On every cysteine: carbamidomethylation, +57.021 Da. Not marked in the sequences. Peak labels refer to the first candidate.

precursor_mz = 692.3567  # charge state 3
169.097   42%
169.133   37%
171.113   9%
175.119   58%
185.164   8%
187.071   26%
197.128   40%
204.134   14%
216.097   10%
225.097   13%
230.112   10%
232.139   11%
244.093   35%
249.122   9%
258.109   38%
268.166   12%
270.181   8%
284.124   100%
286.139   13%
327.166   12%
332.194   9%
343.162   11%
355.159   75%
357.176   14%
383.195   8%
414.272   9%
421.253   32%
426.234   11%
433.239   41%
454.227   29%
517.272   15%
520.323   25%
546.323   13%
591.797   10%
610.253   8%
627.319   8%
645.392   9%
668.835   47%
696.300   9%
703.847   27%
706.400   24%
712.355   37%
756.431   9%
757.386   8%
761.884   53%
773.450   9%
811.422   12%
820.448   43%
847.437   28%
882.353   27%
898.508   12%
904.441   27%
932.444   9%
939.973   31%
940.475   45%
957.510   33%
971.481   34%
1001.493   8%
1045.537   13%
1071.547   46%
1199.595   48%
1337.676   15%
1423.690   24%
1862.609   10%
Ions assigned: 169.097 internal-PA, 169.133 a2, 171.113 internal-AV, 175.119 y1, 187.071 internal-AD, 197.128 b2, 225.097 internal-SH, 258.109 internal-ADA, 268.166 b3, 270.181 internal-AVV, 284.124 internal-PAD, 286.139 internal-DAV, 355.159 internal-PADA, 357.176 internal-ADAV, 383.195 b4, 421.253 y3, 426.234 a5, 454.227 b5, 520.323 y4, 591.797 y9-NH3(2+), 668.835 y10(2+), 703.847 y11-NH3(2+), 706.400 y5, 712.355 y11(2+), 761.884 y12(2+), 811.422 y13(2+), 820.448 y6, 904.441 y15(2+), 939.973 y16(2+), 940.475 y7-NH3, 957.510 y7, 1071.547 y8, 1199.595 y9, 1423.690 y11
Ranked matches:
* VPADAVVSHQNHNWVFVR, 99%
Formula: C94H139N29O25; Precursor error: -0.7 ppm; Bond coverage: 15 of 17; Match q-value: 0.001; Neutral mass: 2074.048 Da

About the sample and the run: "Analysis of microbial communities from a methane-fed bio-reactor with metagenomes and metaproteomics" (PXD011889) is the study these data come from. Conditions of this sample: organism: bioreactor microbial community (Methylocystis, Pseudoxanthomonas, Meiothermus); treatment: methane with selenate as electron acceptor. The digest was prepared with trypsin. MS2 spectra: HCD, acquired on Q Exactive Plus.